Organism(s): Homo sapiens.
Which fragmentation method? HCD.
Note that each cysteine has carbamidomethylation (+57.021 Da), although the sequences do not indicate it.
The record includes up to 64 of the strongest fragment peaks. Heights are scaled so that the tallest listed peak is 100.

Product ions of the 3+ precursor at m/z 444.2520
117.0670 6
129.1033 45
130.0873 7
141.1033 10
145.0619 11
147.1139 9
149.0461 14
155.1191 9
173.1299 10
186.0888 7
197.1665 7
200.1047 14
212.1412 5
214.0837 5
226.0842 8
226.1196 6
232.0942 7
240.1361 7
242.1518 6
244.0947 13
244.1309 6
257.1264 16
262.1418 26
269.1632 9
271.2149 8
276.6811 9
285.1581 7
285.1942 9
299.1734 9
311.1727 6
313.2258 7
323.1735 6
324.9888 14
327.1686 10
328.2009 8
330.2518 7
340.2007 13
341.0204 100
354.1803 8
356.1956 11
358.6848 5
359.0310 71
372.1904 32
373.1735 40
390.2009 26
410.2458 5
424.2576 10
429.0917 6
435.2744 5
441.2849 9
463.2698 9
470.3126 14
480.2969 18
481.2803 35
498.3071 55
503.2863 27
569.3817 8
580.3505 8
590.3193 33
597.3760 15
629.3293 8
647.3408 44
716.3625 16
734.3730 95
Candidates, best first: {"KIAQGVSGSIQDK": 0.99}
Monoisotopic mass: 1329.7252 Da | Mass error: +6.7 ppm | Share of listed intensity explained: 65% | Bond coverage: 10 of 12 | Source protein: Inosine-5'-monophosphate dehydrogenase 1 (IMPDH1, P20839) | Position in protein: 438-450
Assigned peaks:
y7	734.3730
b5	498.3071
y1-H2O	129.1033
y6	647.3408
y3-NH3	373.1735
b5-NH3	481.2803
y5	590.3193
y3-H2O	372.1904
y4	503.2863
y3	390.2009
y2	262.1418
b5-H2O	480.2969
y7-H2O	716.3625
internal AQG	257.1264
b6	597.3760
internal AQ	200.1047
a5	470.3126
internal QD	244.0947
internal SG	145.0619
internal AQGV	356.1956
b4-NH3	424.2576
y1	147.1139
b4	441.2849
b6-NH3	580.3505
y6-H2O	629.3293
a6	569.3817
internal QG	186.0888
b3	313.2258
internal SGS	232.0942
y1-NH3	130.0873
internal QGV	285.1581
y2-H2O	244.1309
internal SG-CO	117.0670
internal IQ	242.1518
y7-H2O 2+	358.6848
internal SGS-H2O	214.0837
b4-H2O 2+	212.1412